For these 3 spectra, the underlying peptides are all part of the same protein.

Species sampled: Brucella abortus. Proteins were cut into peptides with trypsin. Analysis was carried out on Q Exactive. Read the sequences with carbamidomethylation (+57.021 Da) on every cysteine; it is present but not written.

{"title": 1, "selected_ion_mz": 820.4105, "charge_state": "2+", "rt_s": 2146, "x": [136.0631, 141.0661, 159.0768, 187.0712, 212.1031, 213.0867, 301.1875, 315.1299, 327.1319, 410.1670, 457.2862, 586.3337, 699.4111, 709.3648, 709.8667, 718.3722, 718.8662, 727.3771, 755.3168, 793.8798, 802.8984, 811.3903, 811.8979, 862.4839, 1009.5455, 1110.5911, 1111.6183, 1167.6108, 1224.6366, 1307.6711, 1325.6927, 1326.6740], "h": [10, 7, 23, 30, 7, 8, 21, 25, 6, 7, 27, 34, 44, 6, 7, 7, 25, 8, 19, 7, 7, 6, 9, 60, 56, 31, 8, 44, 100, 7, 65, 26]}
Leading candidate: GEQTGGTFYIERPGK - 99%
Peaks accounted for: 1224.6366 [y11], 1325.6927 [y12], 862.4839 [y7], 1009.5455 [y8], 699.4111 [y6], 1167.6108 [y10], 586.3337 [y5], 1110.5911 [y9], 187.0712 [b2], 457.2862 [y4], 315.1299 [b3], 718.8662 [y13-NH3++], 159.0768 [a2], 301.1875 [y3], 811.8979 [precursor-NH3++], 727.3771 [y13++], 1307.6711 [y12-H2O], 718.3722 [y13-H2O++], 811.3903 [precursor-H2O++]

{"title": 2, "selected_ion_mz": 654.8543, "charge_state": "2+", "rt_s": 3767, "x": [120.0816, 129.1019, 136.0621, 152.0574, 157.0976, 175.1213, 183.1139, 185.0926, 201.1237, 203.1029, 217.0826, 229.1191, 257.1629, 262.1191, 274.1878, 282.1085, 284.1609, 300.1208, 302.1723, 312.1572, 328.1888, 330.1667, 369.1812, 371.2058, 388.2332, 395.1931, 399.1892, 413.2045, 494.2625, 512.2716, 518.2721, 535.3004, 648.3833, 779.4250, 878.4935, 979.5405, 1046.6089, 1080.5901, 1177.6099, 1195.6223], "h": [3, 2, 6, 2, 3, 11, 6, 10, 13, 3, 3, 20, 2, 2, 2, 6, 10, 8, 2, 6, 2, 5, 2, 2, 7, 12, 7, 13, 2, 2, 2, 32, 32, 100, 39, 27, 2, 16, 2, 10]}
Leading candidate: LDTTVMIFNVR - 99%
Peaks accounted for: 779.4250 [y6], 878.4935 [y7], 648.3833 [y5], 535.3004 [y4], 979.5405 [y8], 229.1191 [b2], 1080.5901 [y9], 413.2045 [b4-H2O], 201.1237 [a2], 175.1213 [y1], 185.0926 [internal-TT-H2O], 1195.6223 [y10], 388.2332 [y3], 312.1572 [b3-H2O], 330.1667 [b3], 217.0826 [internal-DT], 203.1029 [internal-TT], 120.0816 [imm. F], 512.2716 [b5-H2O], 262.1191 [internal-FN], 371.2058 [y3-NH3], 274.1878 [y2], 257.1629 [y2-NH3], 302.1723 [a3], 518.2721 [y4-NH3], 1177.6099 [y10-H2O]

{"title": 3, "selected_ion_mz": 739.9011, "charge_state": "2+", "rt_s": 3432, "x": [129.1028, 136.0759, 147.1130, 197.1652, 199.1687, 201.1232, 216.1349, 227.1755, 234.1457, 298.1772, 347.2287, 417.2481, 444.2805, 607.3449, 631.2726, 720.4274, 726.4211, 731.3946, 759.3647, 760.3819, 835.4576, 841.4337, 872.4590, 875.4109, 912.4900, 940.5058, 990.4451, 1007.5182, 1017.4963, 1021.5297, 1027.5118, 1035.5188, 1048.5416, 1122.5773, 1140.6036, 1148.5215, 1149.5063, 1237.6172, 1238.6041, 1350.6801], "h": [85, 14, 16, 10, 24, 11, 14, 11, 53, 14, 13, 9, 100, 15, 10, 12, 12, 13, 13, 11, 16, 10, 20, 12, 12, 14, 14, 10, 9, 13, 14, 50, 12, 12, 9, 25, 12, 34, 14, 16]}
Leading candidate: KLDTWDLYPLSK - 99%
Peaks accounted for: 444.2805 [y4], 129.1028 [y1-H2O], 234.1457 [y2], 1035.5188 [b8], 1237.6172 [y10], 872.4590 [b7], 1350.6801 [y11], 147.1130 [y1], 835.4576 [y7], 607.3449 [y5], 298.1772 [internal-PLS], 136.0759 [imm. Y], 216.1349 [y2-H2O], 731.3946 [precursor-NH3++], 759.3647 [b6], 1021.5297 [y8], 347.2287 [y3], 720.4274 [y6], 1122.5773 [y9], 201.1232 [internal-LS], 1007.5182 [a8], 1017.4963 [b8-H2O]

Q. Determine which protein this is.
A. Outer membrane lipoprotein carrier protein LolA (BruAb1_1978, Q57AQ2).

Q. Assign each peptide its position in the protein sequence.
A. GEQTGGTFYIERPGK (81-95), KLDTWDLYPLSK (120-131), LDTTVMIFNVR (196-206).

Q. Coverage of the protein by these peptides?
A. 38 out of 230 residues (17%).